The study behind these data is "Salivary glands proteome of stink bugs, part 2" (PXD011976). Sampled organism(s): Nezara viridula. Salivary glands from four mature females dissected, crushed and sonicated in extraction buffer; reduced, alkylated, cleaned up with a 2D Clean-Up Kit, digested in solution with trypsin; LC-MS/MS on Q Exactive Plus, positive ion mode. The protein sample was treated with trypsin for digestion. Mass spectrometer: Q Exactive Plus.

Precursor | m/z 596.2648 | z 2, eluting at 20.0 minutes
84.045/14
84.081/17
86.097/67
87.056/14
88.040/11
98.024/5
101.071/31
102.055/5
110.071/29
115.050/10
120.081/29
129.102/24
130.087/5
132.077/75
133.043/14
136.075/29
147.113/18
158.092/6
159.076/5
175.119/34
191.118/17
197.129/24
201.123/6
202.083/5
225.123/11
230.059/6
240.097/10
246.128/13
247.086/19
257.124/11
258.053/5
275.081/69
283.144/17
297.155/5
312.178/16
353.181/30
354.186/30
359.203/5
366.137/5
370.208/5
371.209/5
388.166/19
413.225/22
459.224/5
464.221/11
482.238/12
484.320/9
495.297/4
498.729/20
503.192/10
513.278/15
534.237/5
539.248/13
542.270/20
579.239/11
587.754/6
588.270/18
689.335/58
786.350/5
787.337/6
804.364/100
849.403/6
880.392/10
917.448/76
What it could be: {"NC(cam)LDFETHR": "99%"}
Modified residues: carbamidomethylation on C2; Molecular formula: C49H74N16O17S; Theoretical neutral mass: 1190.5139 Da; Explained intensity: 55%; Species: Nezara viridula; Measured neutral mass: 1190.515 Da
Fragment assignments:
m/z 175.119: y1+
m/z 312.178: y2+
m/z 413.225: y3+
m/z 542.270: y4+
m/z 689.335: y5+
m/z 804.364: y6+
m/z 917.448: y7+
m/z 459.224: y7++
m/z 539.248: y8++
m/z 275.081: b2+
m/z 388.166: b3+
m/z 503.192: b4+
m/z 158.092: y1-NH3+
m/z 786.350: y6-H2O+
m/z 787.337: y6-NH3+
m/z 258.053: b2-NH3+
m/z 87.056: a1+
m/z 247.086: a2+
m/z 587.754: precursor-NH3++
m/z 84.045: imm E-H2O
m/z 86.097: imm L/I
m/z 88.040: imm D
m/z 102.055: imm E
m/z 110.071: imm H
m/z 120.081: imm F
m/z 133.043: imm C(cam)